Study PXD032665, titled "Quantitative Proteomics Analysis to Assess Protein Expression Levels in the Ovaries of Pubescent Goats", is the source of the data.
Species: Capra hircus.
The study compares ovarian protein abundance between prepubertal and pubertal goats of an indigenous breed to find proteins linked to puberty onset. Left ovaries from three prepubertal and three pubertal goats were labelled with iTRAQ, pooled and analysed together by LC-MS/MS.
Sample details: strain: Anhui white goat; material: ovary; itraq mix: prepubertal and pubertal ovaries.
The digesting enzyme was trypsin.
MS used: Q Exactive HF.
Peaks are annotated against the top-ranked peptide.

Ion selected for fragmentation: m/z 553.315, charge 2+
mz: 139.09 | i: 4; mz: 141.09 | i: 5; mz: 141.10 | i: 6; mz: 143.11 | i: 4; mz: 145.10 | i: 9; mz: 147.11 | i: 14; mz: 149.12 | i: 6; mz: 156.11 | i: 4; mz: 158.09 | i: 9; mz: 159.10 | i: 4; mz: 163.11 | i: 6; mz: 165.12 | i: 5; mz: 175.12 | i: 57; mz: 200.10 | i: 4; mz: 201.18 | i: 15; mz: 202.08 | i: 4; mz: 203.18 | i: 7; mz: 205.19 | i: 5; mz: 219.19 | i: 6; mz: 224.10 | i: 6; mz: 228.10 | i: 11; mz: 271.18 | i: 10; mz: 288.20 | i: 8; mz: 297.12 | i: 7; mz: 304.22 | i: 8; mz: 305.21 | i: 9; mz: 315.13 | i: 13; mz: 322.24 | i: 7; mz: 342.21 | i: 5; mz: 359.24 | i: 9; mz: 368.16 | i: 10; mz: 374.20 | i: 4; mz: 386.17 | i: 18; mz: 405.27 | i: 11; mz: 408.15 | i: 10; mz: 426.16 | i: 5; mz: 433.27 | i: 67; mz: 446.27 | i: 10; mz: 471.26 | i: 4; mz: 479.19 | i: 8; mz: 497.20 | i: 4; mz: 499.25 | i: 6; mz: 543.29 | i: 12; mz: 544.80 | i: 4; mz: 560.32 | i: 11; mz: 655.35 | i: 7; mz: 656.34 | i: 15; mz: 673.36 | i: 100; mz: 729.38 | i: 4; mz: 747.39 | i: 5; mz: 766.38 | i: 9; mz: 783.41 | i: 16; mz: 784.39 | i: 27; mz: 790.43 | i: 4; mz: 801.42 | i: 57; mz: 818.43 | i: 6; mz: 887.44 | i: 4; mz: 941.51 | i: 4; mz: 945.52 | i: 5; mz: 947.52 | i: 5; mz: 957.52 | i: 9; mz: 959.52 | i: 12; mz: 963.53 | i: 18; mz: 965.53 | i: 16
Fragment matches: {"175.12": "y1 +R", "288.20": "y2 +I", "359.24": "y3 +A", "446.27": "y4 +S", "560.32": "y5 +N", "673.36": "y6 +P[Oxidation]", "433.27": "b1 +[iTRAQ8plex]-Q", "747.39": "b4 +P[Oxidation]NS", "818.43": "b5 +A", "158.09": "y1-NH3", "271.18": "y2-NH3", "342.21": "y3-NH3", "543.29": "y5-NH3", "655.35": "y6-H2O", "656.34": "y6-NH3", "729.38": "b4-H2O", "405.27": "a1", "790.43": "a5", "544.80": "precursor-NH3++", "200.10": "int. P[Oxidation]N-CO", "202.08": "int. NS", "228.10": "int. P[Oxidation]N", "297.12": "int. P[Oxidation]NS-H2O", "315.13": "int. P[Oxidation]NS", "386.17": "int. P[Oxidation]NSA", "499.25": "int. P[Oxidation]NSAI"}
Peptide matches:
1. [iTRAQ8plex]-QP[Oxidation]NSAIR, highly likely
Modified residues: an iTRAQ 8-plex tag on the N-terminus and oxidation on P2
Molecular formula: C39[13C]7H80N15[15N]O15
Theoretical neutral mass: 1104.6194 Da
Explained intensity: 54%
Cleavages seen: 6 of 6